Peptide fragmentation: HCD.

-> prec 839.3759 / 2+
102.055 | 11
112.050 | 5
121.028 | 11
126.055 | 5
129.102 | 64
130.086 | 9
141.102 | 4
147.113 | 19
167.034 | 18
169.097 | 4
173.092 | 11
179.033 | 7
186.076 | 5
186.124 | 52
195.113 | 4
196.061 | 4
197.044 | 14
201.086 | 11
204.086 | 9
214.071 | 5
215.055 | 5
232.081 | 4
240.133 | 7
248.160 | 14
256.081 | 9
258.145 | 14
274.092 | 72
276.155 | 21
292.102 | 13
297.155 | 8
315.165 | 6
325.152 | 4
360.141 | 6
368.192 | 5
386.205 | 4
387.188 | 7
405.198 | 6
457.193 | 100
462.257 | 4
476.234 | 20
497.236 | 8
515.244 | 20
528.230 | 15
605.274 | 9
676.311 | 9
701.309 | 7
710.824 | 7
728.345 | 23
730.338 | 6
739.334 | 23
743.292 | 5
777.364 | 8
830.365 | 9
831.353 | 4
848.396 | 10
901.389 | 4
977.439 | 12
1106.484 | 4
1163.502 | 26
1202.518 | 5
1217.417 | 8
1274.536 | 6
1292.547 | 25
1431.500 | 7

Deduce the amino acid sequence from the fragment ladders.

Precursor at m/z 839.3759 and 2+, hence neutral mass 1676.737 Da.

Stepping through the y ions from the C-terminus, beginning from water plus a proton (19.018):
y1 147.113: +128.095 = K
y2 276.155: +129.042 = E
y3 405.198: +129.043 = E
y4 476.234: +71.036 = A
y5 605.274: +129.040 = E
y6 676.311: +71.037 = A
y7 777.364: +101.053 = T
y8 848.396: +71.032 = A
y9 977.439: +129.043 = E
y10 1106.484: +129.045 = E
y11 1163.502: +57.018 = G
y12 1292.547: +129.045 = E
Spacing between the final y ion and MH+: 385.20 = a gap of unknown composition

Start at 1.007 (a proton) and follow the b series from the N-terminus:
b2 201.086: +200.079 = a gap that may be A + E (this step gives no order)
b4 386.205: +185.119 = a gap that may be G + K (this step gives no order)
b5 515.244: +129.039 = E
b? 701.309: +186.065 = a gap that may be W, or A + D, or E + G (this step gives no order)
b? 901.389: +200.080 = a gap that may be A + E (this step gives no order)
b? 1202.518: +301.129 = a gap of unknown composition

These singly charged ions give only part of the sequence: [gap 200.079][gap 185.119]EGEEATAEAEEK.

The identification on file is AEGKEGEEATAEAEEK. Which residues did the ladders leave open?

AE accounts for the 200.079 gap (calc. 200.080).
GK accounts for the 185.119 gap (calc. 185.116).
The whole peptide comes to 1676.738 Da, against 1676.737 measured.

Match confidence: confident
What each peak is: 102.055 [immonium E]; 129.102 [y1-H2O]; 130.086 [y1-NH3]; 147.113 [y1]; 173.092 [a2]; 201.086 [b2]; 258.145 [y2-H2O]; 276.155 [y2]; 297.155 [EGK-H2O internal]; 315.165 [EGK internal]; 368.192 [b4-H2O]; 386.205 [b4]; 387.188 [y3-H2O]; 405.198 [y3]; 476.234 [y4]; 497.236 [b5-H2O]; 515.244 [b5]; 528.230 [b11-H2O^2+]; 605.274 [y5]; 676.311 [y6]; 701.309 [b7]; 710.824 [y13^2+]; 739.334 [y14^2+]; 777.364 [y7]; 848.396 [y8]; 901.389 [b9]; 977.439 [y9]; 1106.484 [y10]; 1163.502 [y11]; 1202.518 [b12]; 1274.536 [y12-H2O]; 1292.547 [y12]